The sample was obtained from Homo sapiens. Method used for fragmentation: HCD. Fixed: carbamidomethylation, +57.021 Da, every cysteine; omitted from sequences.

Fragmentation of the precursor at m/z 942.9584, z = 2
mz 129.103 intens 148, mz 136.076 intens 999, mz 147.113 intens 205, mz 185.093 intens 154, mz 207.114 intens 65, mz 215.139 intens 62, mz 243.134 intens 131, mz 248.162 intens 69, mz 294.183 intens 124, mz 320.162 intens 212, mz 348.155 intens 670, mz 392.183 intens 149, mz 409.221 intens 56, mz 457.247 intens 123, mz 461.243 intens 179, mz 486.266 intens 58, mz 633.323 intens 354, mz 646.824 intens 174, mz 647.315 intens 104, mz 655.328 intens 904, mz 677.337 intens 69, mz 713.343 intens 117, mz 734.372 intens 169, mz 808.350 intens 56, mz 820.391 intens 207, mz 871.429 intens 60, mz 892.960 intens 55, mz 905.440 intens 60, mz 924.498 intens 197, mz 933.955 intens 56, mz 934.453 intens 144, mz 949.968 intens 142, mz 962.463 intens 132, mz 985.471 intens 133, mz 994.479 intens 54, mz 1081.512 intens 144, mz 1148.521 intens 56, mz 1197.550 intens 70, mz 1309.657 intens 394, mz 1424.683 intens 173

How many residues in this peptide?
Residues: 17.

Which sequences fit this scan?
[+42.0106]-AAYLDPNLNHTPNSSTK [near certain, 99%]

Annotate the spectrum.
147.113: y1, 248.162: y2, 633.323: y6, 734.372: y7, 871.429: y8, 985.471: y9, 1309.657: y12, 655.328: y12^2+, 1424.683: y13, 185.093: b2, 348.155: b3, 461.243: b4, 129.103: y1-H2O, 646.824: y12-NH3^2+, 320.162: a3, 933.955: parent-H2O^2+, 934.453: parent-NH3^2+, 392.183: YLD internal, 677.337: PNLNHT internal, 136.076: immonium Y

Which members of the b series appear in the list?
b2, b3 and b4.

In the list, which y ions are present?
y1, y2, y6, y7, y8, y9, y12 and y13.

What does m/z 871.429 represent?
Ion y8 is the peak at m/z 871.429: the last 8 residues (HTPNSSTK), charge 1+.

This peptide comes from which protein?
Focal adhesion kinase 1 (PTK2, Q05397), residues 3 to 19.